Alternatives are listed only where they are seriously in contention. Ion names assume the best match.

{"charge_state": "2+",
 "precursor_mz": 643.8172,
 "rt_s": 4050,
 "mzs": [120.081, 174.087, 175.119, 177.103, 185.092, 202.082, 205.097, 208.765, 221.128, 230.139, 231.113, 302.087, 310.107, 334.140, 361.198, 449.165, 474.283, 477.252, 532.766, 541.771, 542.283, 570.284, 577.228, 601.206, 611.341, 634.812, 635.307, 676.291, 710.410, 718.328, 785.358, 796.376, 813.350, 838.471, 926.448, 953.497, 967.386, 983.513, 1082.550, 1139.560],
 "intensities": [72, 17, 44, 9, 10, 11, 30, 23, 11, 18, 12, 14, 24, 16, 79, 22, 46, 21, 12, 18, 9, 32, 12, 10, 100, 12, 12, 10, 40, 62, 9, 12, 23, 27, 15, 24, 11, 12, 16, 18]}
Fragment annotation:
ion	m/z
y4+	611.341
y2+	361.198
Imm-F	120.081
y3+	474.283
y1+	175.119
y5+	710.410
y9++	570.284
b2+	205.097
y6+	838.471
y7+	953.497
b7+	813.350
b4+	449.165
y7++	477.252
y8++	541.771
y9+	1139.560
b3+	334.140
y8+	1082.550
y8-H2O++	532.766
parent-NH3++	635.307
parent-H2O++	634.812
b5+	577.228
b6+	676.291
a7+	785.358
a2+	177.103
Potential peptides:
1. FGEDQVHIWR (confidence 0.99)
Modified residues: none
Calculated mass: 1285.6204 Da
Precursor error: -0.4 ppm
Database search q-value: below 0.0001
Taxon: Liquorilactobacillus hordei
Precursor neutral mass: 1285.620 Da
Order taken from the database: none

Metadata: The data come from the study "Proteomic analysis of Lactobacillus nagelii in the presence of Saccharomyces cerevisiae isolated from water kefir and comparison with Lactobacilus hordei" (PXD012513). Conditions of this sample: organism: Liquorilactobacillus hordei; strain: TMW 1.1822; material: whole culture cells; treatment: none (single culture); time: 10 hour; medium: water kefir medium. Protease for the digest: trypsin. Tandem mass spectra were obtained on Q Exactive HF by means of HCD fragmentation.